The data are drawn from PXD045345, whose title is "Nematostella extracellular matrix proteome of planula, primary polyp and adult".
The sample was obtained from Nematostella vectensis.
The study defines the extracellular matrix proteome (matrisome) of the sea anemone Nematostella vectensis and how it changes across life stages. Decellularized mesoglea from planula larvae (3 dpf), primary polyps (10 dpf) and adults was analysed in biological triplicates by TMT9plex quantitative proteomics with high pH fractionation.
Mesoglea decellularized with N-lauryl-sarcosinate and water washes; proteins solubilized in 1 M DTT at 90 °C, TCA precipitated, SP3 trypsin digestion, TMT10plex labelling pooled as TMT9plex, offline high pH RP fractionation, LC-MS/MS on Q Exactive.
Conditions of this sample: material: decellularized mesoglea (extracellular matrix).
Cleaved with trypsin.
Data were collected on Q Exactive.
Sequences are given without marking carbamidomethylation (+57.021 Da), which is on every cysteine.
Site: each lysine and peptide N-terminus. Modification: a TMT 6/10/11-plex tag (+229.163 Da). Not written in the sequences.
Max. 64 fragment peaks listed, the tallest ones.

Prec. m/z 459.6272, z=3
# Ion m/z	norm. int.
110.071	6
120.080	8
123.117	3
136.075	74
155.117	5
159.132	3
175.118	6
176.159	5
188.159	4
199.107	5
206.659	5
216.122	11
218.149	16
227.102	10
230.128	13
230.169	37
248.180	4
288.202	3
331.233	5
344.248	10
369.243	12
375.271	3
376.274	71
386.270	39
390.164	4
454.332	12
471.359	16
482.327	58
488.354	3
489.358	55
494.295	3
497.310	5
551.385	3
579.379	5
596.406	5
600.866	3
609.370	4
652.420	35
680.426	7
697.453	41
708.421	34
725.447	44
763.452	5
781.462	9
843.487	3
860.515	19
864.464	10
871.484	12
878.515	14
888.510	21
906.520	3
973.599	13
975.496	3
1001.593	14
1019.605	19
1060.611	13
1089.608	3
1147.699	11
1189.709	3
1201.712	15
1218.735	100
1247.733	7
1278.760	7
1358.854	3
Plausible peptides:
- RLPEYLK - 0.99
PTMs: only the fixed ones | Precursor error: +0.3 ppm | Intensity explained: 64% | Backbone bonds with an ion: 6 of 6 | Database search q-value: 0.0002 | Observed mass: 1375.860 Da
Assigned peaks: 376.274: y1 +K; 489.358: y2 +L; 652.420: y3 +Y; 781.462: y4 +E; 878.515: y5 +P; 386.270: b1 +R; 596.406: b3 +LP; 725.447: b4 +E; 888.510: b5 +Y; 1001.593: b6 +L; 763.452: y4-18; 482.327: b2-17; 579.379: b3-17; 708.421: b4-17; 871.484: b5-17; 471.359: a2; 697.453: a4; 860.515: a5; 973.599: a6; 199.107: internal PE-28; 227.102: internal PE; 390.164: internal PEY; 136.075: immonium Y; 230.169: intact tag